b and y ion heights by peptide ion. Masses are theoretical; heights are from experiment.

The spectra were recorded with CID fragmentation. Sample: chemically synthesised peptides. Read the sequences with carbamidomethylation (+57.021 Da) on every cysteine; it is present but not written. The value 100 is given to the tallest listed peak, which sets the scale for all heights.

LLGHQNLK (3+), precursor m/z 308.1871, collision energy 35
211.132 [2] <b4++>
227.175 [12] <b2>
320.182 [5] <y5++>
348.693 [100] <y6++>
405.235 [74] <y7++>
502.298 [2] <y4>

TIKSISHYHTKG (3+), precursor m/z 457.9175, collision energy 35
204.134 [1] <y2>
215.139 [7] <b2>
303.156 [2] <y5++>
305.182 [5] <y3>
315.695 [2] <b6++>
371.685 [2] <y6++>
384.224 [6] <b7++>
415.201 [5] <y7++>
430.266 [6] <b4>
442.241 [20] <y4>
471.743 [1] <y8++>
515.259 [22] <y9++>
534.285 [8] <b9++>
543.350 [3] <b5>
579.307 [100] <y10++>
584.809 [8] <b10++>
605.304 [7] <y5>
630.382 [1] <b6>
635.849 [2] <y11++>
648.857 [2] <b11++>
767.441 [2] <b7>

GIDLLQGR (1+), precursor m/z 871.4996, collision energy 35
286.140 [3] <b3>
360.199 [2] <y3>
399.224 [9] <b4>
473.283 [3] <y4>
512.308 [4] <b5>
586.367 [100] <y5>
640.366 [2] <b6>
701.394 [4] <y6>

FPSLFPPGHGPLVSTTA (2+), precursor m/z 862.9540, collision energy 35
332.160 [3] <b3>
379.182 [1] <y4>
445.245 [7] <b4>
478.251 [2] <y5>
519.264 [1] <b10++>
567.301 [3] <y12++>
567.790 [1] <b11++>
591.335 [6] <y6>
592.313 [28] <b5>
624.332 [5] <b12++>
640.835 [2] <y13++>
673.866 [12] <b13++>
688.388 [4] <y7>
689.366 [6] <b6>
697.377 [4] <y14++>
717.382 [2] <b14++>
740.893 [4] <y15++>
745.409 [13] <y8>
767.906 [13] <b15++>
786.419 [5] <b7>
789.420 [11] <y16++>
818.430 [41] <b16++>
843.440 [7] <b8>
882.468 [3] <y9>
939.489 [5] <y10>
980.499 [13] <b9>
1036.542 [7] <y11>
1037.520 [9] <b10>
1133.595 [100] <y12>
1134.573 [66] <b11>
1247.657 [5] <b12>
1280.663 [16] <y13>
1346.726 [16] <b13>
1393.747 [2] <y14>
1433.758 [2] <b14>
1480.779 [2] <y15>

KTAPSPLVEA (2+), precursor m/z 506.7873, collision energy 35
219.098 [12] <y2>
230.150 [3] <b2>
301.187 [10] <b3>
318.166 [5] <y3>
348.208 [2] <b7++>
398.240 [14] <b4>
431.250 [1] <y4>
462.263 [100] <b9++>
485.272 [15] <b5>
528.303 [12] <y5>
615.335 [2] <y6>
695.409 [18] <b7>
712.388 [11] <y7>
783.425 [3] <y8>
794.477 [68] <b8>
884.472 [1] <y9>
923.520 [6] <b9>

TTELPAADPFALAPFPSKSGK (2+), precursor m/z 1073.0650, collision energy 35
332.145 [2] <b3>
445.229 [4] <b4>
542.282 [1] <b5>
551.816 [2] <y11++>
603.346 [8] <y6>
613.319 [2] <b6>
673.877 [4] <y13++>
684.356 [3] <b7>
731.390 [1] <y14++>
750.414 [2] <y7>
766.909 [2] <y15++>
799.383 [12] <b8>
847.467 [30] <y8>
850.954 [44] <y17++>
896.436 [2] <b9>
907.496 [20] <y18++>
918.504 [25] <y9>
927.985 [1] <b18++>
972.017 [8] <y19++>
1000.012 [2] <b20++>
1022.541 [1] <y20++>
1031.588 [10] <y10>
1043.504 [5] <b10>
1102.625 [4] <y11>
1114.542 [3] <b11>
1227.626 [7] <b12>
1249.694 [3] <y12>
1298.663 [5] <b13>
1346.747 [100] <y13>
1461.774 [17] <y14>
1532.811 [7] <y15>
1542.784 [4] <b15>
1603.848 [4] <y16>
1700.901 [31] <y17>

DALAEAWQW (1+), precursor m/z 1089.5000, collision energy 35
333.156 [1] <y2>
500.235 [5] <b5>
519.235 [7] <y3>
571.272 [23] <b6>
590.272 [4] <y4>
719.315 [6] <y5>
757.352 [90] <b7>
790.352 [8] <y6>
885.410 [100] <b8>
903.436 [6] <y7>

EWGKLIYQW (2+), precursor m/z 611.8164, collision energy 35
205.097 [25] <y1>
316.129 [16] <b2>
333.156 [25] <y2>
454.255 [3] <y7++>
496.219 [100] <y3>
501.246 [6] <b4>
509.771 [10] <b8++>
547.295 [3] <y8++>
722.387 [21] <y5>
727.414 [16] <b6>
850.482 [3] <y6>
890.477 [6] <b7>
907.504 [16] <y7>
1018.536 [17] <b8>